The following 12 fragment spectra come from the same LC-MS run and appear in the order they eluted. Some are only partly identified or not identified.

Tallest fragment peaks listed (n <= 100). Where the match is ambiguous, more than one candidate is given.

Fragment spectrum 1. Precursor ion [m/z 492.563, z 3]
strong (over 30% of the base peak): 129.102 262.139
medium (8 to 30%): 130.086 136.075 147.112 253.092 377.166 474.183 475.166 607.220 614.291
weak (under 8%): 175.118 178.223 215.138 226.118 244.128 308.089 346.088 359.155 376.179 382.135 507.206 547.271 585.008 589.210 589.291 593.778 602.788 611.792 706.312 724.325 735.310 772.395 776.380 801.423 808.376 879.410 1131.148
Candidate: DHEITAGHEFYR picked at isotope +1, near certain
Monoisotopic mass: 1473.6637 Da
Annotated peaks:
253.092 → b2
136.075 → immonium Y
614.291 → y4
175.118 → y1
376.179 → y5²⁺
602.788 → y10-H2O²⁺
611.792 → y10²⁺
724.325 → b7
382.135 → b3
808.376 → y6
879.410 → y7
547.271 → y9²⁺
706.312 → b7-H2O

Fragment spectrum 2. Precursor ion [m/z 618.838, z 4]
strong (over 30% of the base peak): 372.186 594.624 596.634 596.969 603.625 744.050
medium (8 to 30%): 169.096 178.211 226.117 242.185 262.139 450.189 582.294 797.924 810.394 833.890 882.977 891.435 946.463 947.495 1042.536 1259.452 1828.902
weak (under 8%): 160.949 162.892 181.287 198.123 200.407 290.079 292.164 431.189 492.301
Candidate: LKAAGHEAVC[+57.0215]VSHQLPVETLRR picked at isotope +1, toss-up
Annotated peaks:
744.050 → y20³⁺
947.495 → y16²⁺
797.924 → y13²⁺
882.977 → y15²⁺
242.185 → b2
492.301 → y8²⁺

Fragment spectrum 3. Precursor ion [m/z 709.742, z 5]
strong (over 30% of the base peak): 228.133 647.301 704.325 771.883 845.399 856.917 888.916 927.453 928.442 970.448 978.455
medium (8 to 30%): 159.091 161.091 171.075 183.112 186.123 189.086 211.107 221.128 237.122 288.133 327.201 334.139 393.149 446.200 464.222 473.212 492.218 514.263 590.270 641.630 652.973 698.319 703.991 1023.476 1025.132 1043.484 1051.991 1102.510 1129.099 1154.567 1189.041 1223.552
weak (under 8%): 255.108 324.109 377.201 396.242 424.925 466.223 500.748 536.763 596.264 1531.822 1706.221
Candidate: LNVQKSNWEAGNTFTC[+57.0215]SVLH[+57.0215]EGLHNHHTEK, long shot; or LNVQKSNWEAGNTFTC[+57.0215]SVLHEGLHNH[+57.0215]HTEK, long shot; or LNVQKSNWEAGNTFTC[+57.0215]SVLHEGLH[+57.0215]NHHTEK, long shot
Annotated peaks (first sequence):
228.133 → b2
978.455 → y16²⁺
927.453 → b24³⁺
159.091 → immonium W
1051.991 → y17²⁺
698.319 → y11²⁺
1102.510 → y18²⁺
514.263 → y4
1043.484 → y17-NH3²⁺
211.107 → b2-NH3
327.201 → b3
1223.552 → y21²⁺
536.763 → y9²⁺
377.201 → y3

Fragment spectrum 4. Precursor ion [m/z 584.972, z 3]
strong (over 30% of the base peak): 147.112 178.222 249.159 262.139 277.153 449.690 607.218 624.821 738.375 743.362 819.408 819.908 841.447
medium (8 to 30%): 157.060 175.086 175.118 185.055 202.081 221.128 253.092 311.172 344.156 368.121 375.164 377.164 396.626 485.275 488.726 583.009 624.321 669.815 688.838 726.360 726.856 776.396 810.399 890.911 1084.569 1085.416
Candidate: IYVEYDKNNPELVR picked at isotope +1, near certain
Monoisotopic mass: 1750.8890 Da
Annotated peaks:
738.375 → y12²⁺
249.159 → a2
819.908 → y13²⁺
624.821 → y10²⁺ 13C
841.447 → y7
277.153 → b2
624.321 → y10²⁺
688.838 → y11²⁺
1084.569 → y9
175.118 → y1
485.275 → y8²⁺

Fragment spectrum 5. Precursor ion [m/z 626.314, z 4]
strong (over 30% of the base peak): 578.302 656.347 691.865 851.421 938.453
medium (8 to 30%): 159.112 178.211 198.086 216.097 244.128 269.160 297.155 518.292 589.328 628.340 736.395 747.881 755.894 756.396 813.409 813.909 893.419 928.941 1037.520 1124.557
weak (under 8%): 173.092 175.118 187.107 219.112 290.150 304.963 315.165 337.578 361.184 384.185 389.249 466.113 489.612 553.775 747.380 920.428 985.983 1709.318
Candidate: TAAAFALAC[+57.0215]DQAGVPLQRYEH[+57.0215]R, toss-up; or TAAAFALAC[+57.0215]DQAGVPLQRYE[+57.0215]HR, long shot
Annotated peaks (first sequence):
656.347 → y10²⁺
578.302 → y8²⁺
691.865 → y11²⁺
813.909 → y13²⁺ 13C
756.396 → y12²⁺ 13C
297.155 → b4-H2O
928.941 → y15²⁺
813.409 → y13²⁺
755.894 → y12²⁺
628.340 → b7-H2O
893.419 → y14²⁺
244.128 → b3
315.165 → b4
920.428 → y15-NH3²⁺
747.380 → y12-NH3²⁺
173.092 → b2
361.184 → int(AAAF)
290.150 → int(AAF)
175.118 → y1

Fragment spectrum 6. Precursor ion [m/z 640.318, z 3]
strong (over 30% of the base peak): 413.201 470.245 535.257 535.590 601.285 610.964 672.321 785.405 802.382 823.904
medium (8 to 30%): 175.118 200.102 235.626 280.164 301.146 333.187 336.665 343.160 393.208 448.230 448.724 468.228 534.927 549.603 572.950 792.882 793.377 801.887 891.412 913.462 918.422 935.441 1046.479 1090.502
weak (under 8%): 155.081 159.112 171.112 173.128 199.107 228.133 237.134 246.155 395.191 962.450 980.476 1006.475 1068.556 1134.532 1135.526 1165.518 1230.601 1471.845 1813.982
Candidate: TGIPTVDVGAAQLAMHSAR plus an aluminium ion in place of three protons (+23.958 Da), site not determined, very likely
Species: Mycolicibacterium smegmatis
Annotated peaks:
672.321 → y6
601.285 → y5
785.405 → y7
470.245 → y4
333.187 → y3
913.462 → y8
448.724 → y8-NH3²⁺
336.665 → y6²⁺
235.626 → y4²⁺
448.230 → y8-H2O²⁺
935.441 → b10
301.146 → y5²⁺
393.208 → y7²⁺
175.118 → y1
200.102 → int(GAA)
228.133 → int(VGA)
246.155 → y2
1006.475 → b11
1135.526 → b12 13C
1134.532 → b12

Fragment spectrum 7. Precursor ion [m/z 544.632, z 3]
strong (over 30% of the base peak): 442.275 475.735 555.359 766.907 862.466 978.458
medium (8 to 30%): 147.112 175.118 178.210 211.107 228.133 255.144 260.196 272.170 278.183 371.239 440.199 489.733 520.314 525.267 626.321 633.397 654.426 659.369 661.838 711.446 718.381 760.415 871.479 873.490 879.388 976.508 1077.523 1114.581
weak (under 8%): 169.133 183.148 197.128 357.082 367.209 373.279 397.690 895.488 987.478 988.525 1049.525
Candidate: VPIAHGWC[+57.0215]GVLAVPR, near certain
Monoisotopic mass: 1630.8766 Da
Annotated peaks:
555.359 → y5
442.275 → y4
766.907 → y14²⁺
978.458 → b9
371.239 → y3
272.170 → y2
711.446 → y7
626.321 → y11²⁺
489.733 → b9²⁺
661.838 → y12²⁺
1077.523 → b10
718.381 → y13²⁺
871.479 → y8
1114.581 → y10
654.426 → y6
175.118 → y1
255.144 → y2-NH3
278.183 → y5²⁺
197.128 → b2
169.133 → a2
1049.525 → a10

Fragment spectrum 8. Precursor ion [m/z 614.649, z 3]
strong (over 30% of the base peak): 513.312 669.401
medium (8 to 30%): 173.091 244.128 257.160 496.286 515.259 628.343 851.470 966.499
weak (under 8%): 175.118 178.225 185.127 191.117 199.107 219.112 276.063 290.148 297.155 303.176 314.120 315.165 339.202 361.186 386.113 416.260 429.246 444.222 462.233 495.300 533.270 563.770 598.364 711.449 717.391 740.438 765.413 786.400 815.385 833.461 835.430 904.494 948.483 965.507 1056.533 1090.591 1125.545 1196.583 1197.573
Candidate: TAAAFALAC[+57.0215]D[-18.0106]QAGVPLQR, very likely
Monoisotopic mass: 1840.9254 Da; Species: Mycolicibacterium smegmatis
Annotated peaks:
513.312 → y4
669.401 → y6
851.470 → y8-NH3
173.091 → b2
257.160 → y4²⁺
244.128 → b3
515.259 → b6-H2O
628.343 → b7-H2O
496.286 → y4-NH3
315.165 → b4
290.148 → int(AAF)
1125.545 → y10
533.270 → b6
175.118 → y1
444.222 → b5-H2O
361.186 → int(AAAF)
303.176 → y2
297.155 → b4-H2O
219.112 → int(AF)
339.202 → int(PLQ)
462.233 → b5
495.300 → y4-H2O
717.391 → b8
416.260 → y3
965.507 → y9
386.113 → int(C[+57.0215]D[-18.0106]Q)
191.117 → int(AF-CO)
740.438 → y7
185.127 → int(AL)
948.483 → y9-NH3
835.430 → y16²⁺
1196.583 → y11

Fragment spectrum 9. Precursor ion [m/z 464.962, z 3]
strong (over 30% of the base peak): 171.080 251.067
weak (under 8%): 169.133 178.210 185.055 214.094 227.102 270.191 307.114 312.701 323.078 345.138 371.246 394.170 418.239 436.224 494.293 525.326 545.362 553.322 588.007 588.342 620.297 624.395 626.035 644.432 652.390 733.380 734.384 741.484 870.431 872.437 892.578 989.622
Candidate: LRPWVPVVSLVK, very likely
Monoisotopic mass: 1391.8653 Da; Species: Mycolicibacterium smegmatis
Annotated peaks:
553.322 → b4
741.484 → y7
371.246 → y7²⁺
652.390 → b5
624.395 → a5
545.362 → y5
270.191 → b2
525.326 → a4
644.432 → y6

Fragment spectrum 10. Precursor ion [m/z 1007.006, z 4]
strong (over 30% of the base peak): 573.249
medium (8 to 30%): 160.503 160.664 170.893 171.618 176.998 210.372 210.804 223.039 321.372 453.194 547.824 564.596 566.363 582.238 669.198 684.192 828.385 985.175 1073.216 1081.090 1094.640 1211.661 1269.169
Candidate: KRPPGQAFLVGPDGKEVIQAAYVDPPEEEVFSPPSEGS picked at isotope +1, toss-up
Annotated peaks:
573.249 → y6
1269.169 → b24²⁺
1094.640 → b10
1073.216 → b30³⁺
547.824 → b10²⁺
453.194 → int(PPEE)
582.238 → int(PPEEE)
1211.661 → b23²⁺

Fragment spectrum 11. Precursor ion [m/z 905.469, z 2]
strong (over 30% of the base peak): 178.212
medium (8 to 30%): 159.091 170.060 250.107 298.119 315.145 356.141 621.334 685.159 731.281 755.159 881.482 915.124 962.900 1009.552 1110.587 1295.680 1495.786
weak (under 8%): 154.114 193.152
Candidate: WQSINATQFLGEFLR, very likely
Monoisotopic mass: 1808.9210 Da; Species: Mycolicibacterium smegmatis
Annotated peaks:
315.145 → b2
159.091 → immonium W
1110.587 → y9
1295.680 → y11
621.334 → y5
881.482 → y7
1495.786 → y13
1009.552 → y8
298.119 → b2-NH3

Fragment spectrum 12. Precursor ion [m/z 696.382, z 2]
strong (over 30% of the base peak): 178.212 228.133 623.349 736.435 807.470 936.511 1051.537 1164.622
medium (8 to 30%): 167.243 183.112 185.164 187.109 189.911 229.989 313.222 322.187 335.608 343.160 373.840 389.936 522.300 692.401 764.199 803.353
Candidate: AGVIDEALTTVFR, near certain
Monoisotopic mass: 1390.7456 Da; Species: Mycolicibacterium smegmatis
Annotated peaks:
1051.537 → y9
228.133 → b3
807.470 → y7
623.349 → y5
936.511 → y8
1164.622 → y10
736.435 → y6
522.300 → y4
322.187 → y2

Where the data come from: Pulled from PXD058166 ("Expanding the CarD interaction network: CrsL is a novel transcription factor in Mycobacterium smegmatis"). Sample organism: Mycolicibacterium smegmatis. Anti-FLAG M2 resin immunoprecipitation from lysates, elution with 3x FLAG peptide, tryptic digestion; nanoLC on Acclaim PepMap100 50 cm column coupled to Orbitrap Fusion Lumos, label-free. Proteins were digested with trypsin. Spectra from Orbitrap Fusion Lumos, fragmentation method HCD.